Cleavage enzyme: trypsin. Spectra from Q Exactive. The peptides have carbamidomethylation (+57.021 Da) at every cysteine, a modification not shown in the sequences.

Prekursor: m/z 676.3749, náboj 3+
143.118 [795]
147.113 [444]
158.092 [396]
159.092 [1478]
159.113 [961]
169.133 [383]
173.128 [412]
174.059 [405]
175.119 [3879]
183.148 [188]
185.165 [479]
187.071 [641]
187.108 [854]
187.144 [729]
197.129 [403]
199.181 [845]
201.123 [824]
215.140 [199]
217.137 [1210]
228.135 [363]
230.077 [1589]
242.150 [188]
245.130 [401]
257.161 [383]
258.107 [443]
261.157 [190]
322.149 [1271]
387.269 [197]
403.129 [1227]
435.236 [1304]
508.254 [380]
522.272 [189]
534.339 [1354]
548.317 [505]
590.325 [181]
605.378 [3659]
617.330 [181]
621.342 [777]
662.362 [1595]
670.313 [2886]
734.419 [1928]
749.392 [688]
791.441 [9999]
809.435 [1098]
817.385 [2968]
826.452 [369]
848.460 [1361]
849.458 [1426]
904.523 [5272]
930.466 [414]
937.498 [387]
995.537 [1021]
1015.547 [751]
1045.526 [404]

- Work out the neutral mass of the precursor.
  (m/z − 1.00728) × 3 = 2026.103 Da.

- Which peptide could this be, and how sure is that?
  VSPSHILNFQLGEAFIVR
Confidence: very high

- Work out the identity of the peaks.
  175.119,y1 +R
387.269,y3 +IV
534.339,y4 +F
605.378,y5 +A
791.441,y7 +GE
904.523,y8 +L
590.325,y10^2 +FQ
187.108,b2 +VS
508.254,b5 +PSH
621.342,b6 +I
734.419,b7 +L
848.460,b8 +N
995.537,b9 +F
158.092,y1-NH3
257.161,y2-NH3
1015.547,y9-NH3
159.113,a2
187.071,internal GE
228.135,internal LN
242.150,internal QL
258.107,internal GEA
322.149,internal PSH
435.236,internal PSHI
548.317,internal PSHIL
662.362,internal PSHILN
849.458,b8+i

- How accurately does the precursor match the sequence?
  Since the calculated m/z is 676.3739, the error works out to +1.4 ppm.

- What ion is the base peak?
  The peak at m/z 791.441 is y7: the last 7 residues (GEAFIVR), charge 1+.

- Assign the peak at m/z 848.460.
  m/z 848.460: b8, the first 8 residues (VSPSHILN), charge 1+.

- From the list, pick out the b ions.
  b2, b5, b6, b7, b8 and b9.